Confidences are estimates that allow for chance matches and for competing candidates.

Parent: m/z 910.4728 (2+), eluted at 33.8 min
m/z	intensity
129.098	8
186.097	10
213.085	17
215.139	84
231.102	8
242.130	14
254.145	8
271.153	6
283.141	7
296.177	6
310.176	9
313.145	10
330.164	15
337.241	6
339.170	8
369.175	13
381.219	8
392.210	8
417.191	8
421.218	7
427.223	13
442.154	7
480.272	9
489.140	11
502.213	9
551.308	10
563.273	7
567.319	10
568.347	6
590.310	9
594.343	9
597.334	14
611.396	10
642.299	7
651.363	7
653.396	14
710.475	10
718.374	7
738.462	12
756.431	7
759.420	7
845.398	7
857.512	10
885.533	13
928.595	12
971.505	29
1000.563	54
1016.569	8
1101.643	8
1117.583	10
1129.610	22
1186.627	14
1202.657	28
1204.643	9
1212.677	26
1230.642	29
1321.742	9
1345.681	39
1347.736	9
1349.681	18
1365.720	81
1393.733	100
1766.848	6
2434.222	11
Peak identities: 215.14 y2 +PV; 330.16 y3 +D; 427.22 y4 +P; 568.35 b5; 738.46 b7 +AV; 885.53 b8 +F; 1000.56 b9 +D; 1129.61 b10 +E; 1230.64 b11 +T; 1393.73 b12 +Y; 845.40 y15-17(2+); 551.31 b5-17; 1212.68 b11-18; 710.48 a7; 1202.66 a11; 1365.72 a12
Putative peptide: IQGLRAVFDETYPDPV (confident)
PTMs: none
Elemental formula: C83H126N20O26
Calculated monoisotopic mass: 1818.9152 Da
Precursor mass error: +8.7 ppm
Matched intensity: 50%
Taxon: Homo sapiens
Precursor neutral mass: 1818.931 Da

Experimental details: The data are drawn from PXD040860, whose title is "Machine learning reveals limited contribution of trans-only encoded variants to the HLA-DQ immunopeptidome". The sample was obtained from Homo sapiens. Sample conditions: run type: fraction series; strain: IHW09063; material: HLA-homozygous B lymphoblastoid cells; medium: RPMI with 15% fetal bovine serum and sodium pyruvate; extract: HLA-DQ-bound peptides (SPVL3 antibody affinity eluate); fraction: RP-HPLC fraction 24. Sample preparation did not include digestion with a protease. The mass spectrometer used for acquisition was TripleTOF 5600.